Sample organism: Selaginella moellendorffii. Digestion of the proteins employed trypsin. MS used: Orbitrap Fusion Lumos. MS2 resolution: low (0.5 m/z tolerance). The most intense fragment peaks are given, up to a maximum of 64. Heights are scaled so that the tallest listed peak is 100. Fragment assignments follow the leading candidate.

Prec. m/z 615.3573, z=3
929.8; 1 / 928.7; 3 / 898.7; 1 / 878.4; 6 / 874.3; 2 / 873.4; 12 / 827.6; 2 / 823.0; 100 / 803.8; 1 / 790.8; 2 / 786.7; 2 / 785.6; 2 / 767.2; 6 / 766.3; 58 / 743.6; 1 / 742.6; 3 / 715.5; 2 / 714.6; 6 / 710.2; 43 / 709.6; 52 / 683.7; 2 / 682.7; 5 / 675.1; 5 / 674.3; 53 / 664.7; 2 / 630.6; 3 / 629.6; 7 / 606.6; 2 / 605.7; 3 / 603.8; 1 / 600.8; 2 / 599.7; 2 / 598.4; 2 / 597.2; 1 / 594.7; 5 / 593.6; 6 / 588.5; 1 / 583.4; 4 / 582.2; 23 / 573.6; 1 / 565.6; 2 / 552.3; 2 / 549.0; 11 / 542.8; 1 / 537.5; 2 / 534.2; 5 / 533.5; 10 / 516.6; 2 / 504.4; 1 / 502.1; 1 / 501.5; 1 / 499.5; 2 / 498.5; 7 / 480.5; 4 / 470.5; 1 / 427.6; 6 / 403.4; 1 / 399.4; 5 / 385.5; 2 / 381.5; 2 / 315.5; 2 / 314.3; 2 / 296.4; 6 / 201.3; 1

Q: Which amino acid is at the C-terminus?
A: R, arginine.

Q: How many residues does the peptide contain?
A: Residues: 16.

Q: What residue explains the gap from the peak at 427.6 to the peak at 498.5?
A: The gap is 70.9, which matches alanine (A), residue mass 71.0.

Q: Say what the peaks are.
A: 629.6 y5; 742.6 y6; 928.7 y7; 533.5 y8++; 582.2 y9++; 674.3 y11++; 709.6 y12++; 766.3 y13++; 549.0 y14+++; 873.4 y15++; 314.3 b3; 427.6 b4; 498.5 b5; 682.7 b7; 296.4 b3-H2O; 480.5 b5-H2O; 593.6 b6-H2O; 499.5 b5 isotope; 630.6 y5 isotope; 683.7 b7 isotope; 743.6 y6 isotope; 929.8 y7 isotope

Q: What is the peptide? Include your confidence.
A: {"VTLLAIAPHWLPM[Oxidation]PLR": "confident"}

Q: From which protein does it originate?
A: protein-disulfide reductase (SELMODRAFT_440252, D8RAI0), residues 30 to 45.

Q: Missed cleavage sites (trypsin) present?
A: No.

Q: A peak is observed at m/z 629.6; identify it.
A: The peak at m/z 629.6 is the ion y5, which here means the last 5 residues (PMPLR), charge 1+.